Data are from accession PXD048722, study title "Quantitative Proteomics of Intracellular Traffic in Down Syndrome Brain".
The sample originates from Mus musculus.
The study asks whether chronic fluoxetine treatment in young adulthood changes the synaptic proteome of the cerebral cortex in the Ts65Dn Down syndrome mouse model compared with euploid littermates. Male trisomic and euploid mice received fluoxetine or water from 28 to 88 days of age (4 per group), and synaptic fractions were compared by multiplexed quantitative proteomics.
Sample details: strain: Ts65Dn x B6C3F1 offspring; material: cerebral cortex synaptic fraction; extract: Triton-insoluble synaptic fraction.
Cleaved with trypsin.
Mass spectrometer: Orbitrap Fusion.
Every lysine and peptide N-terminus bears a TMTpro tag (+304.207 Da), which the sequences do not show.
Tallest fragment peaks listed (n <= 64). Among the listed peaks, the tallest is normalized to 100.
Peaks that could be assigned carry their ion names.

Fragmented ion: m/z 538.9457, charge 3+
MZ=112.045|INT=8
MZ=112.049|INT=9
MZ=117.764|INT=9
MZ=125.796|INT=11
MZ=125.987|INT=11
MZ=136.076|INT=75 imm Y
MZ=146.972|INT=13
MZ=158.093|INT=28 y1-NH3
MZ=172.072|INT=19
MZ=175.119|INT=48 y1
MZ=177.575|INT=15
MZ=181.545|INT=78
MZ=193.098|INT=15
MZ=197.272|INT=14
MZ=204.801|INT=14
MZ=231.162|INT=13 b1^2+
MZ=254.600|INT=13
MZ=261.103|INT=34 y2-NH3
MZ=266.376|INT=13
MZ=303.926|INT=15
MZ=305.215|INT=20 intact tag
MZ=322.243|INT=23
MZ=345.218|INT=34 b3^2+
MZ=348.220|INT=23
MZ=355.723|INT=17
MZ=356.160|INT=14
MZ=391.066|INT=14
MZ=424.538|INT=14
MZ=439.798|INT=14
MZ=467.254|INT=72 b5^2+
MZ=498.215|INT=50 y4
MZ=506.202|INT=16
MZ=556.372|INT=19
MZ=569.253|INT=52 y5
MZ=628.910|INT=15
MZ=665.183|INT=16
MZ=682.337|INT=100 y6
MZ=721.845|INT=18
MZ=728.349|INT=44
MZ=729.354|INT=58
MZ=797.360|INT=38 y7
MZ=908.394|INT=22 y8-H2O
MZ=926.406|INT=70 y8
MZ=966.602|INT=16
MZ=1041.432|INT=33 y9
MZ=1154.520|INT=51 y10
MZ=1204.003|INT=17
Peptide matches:
1. RLDEDLAGYCR (prob. 99%)
Chemical formula: C62[13C]7H112N18[15N]2O22S | Calculated mass: 1613.8156 Da | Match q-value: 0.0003 | From protein: 2',3'-cyclic-nucleotide 3'-phosphodiesterase (Cnp, P16330) | Protein positions: 102-112 | Neutral mass: 1613.815 Da | Residues whose order the peaks leave open: G8-C10